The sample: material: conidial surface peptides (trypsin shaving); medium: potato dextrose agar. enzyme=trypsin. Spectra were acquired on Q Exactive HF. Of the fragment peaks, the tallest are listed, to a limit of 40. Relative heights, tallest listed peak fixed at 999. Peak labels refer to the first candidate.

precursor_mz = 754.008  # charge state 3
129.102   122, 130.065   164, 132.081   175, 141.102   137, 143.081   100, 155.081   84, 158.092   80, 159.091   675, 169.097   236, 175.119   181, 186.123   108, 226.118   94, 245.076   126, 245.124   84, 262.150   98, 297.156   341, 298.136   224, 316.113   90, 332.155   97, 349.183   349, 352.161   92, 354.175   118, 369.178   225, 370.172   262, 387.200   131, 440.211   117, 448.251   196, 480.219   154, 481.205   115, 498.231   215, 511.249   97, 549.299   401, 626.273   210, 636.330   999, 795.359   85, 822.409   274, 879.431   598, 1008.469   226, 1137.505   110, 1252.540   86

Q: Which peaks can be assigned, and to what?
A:
- 175.119: y1
- 262.150: y2
- 349.183: y3
- 448.251: y4
- 549.299: y5
- 636.330: y6
- 822.409: y7
- 879.431: y8
- 1137.505: y10
- 370.172: b5
- 498.231: b6
- 795.359: b9
- 1008.469: b12
- 1252.540: b14
- 158.092: y1-NH3
- 245.124: y2-NH3
- 332.155: y3-NH3
- 352.161: b5-H2O
- 480.219: b6-H2O
- 481.205: b6-NH3
- 141.102: int PA-CO
- 143.081: int AA
- 155.081: int GP
- 169.097: int PA
- 226.118: int QP
- 245.076: int DE
- 297.156: int PAQ
- 316.113: int ADE
- 354.175: int GPAQ
- 369.178: int PAEA
- 440.211: int PAEAA
- 511.249: int PAEAAA
- 159.091: immonium W

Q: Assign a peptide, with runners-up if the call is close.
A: SGGPAQPAEAAADEEGWSTVSSR [0.99]

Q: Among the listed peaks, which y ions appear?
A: y1, y2, y3, y4, y5, y6, y7, y8 and y10.

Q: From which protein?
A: Probable RNA-binding protein sce3 (ALT_3464, A0AAN4T9I1, Aspergillus lentulus), residues 471 to 493; it is shared, with other genes numbering 2.

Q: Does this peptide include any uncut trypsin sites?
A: No missed sites.

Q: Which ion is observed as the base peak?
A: The signal at m/z 636.330 is annotated y6: the last 6 residues (STVSSR), charge 1+.